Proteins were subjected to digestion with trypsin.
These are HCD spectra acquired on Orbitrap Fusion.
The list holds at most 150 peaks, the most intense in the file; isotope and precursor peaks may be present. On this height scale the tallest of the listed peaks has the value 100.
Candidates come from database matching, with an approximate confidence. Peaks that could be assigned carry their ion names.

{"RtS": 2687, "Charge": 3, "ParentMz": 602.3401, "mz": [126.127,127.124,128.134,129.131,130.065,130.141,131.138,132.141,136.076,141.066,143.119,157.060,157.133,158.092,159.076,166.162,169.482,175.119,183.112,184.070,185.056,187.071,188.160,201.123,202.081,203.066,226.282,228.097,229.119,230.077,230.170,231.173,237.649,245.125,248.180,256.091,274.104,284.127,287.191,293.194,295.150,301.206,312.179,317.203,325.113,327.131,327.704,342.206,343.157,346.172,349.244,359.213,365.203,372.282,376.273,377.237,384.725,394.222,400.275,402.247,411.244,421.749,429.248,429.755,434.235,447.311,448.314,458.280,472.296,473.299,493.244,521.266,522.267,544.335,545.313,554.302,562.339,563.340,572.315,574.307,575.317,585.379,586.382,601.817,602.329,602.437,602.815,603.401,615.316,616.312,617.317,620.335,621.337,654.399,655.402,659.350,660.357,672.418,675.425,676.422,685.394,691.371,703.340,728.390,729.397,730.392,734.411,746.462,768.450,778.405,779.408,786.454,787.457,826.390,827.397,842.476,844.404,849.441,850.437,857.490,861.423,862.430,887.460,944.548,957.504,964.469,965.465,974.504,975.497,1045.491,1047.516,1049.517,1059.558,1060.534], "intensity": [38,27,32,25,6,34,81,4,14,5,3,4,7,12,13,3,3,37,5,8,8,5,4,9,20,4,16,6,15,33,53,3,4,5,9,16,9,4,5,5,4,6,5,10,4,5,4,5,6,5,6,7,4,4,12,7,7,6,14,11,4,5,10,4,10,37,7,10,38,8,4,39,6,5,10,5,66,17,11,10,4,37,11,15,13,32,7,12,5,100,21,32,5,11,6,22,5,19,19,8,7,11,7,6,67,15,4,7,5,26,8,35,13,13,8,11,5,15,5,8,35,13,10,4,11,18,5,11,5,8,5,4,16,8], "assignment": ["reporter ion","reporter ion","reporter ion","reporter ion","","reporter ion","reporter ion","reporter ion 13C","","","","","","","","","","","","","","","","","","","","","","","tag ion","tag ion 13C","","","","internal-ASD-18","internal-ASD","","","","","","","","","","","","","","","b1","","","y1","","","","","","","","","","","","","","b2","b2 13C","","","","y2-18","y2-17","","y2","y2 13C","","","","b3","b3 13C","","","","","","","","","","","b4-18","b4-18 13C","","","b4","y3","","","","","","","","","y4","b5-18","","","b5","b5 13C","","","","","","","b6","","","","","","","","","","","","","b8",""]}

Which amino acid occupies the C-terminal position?
Lysine, i.e. K.

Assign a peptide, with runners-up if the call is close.
[+229.1629]-ELISNASDALE[+57.0215]K[+229.1629], strong

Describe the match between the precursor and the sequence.
A theoretical m/z of 602.3401 puts the error at 0.0 ppm.

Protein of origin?
Heat shock protein 75 kDa, mitochondrial (TRAP1, Q12931), residues 115 to 126.

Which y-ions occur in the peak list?
y1, y2, y3 and y4.

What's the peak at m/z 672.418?
The ion at m/z 672.418 is b4, corresponding to the first 4 residues (ELIS), charge 1+.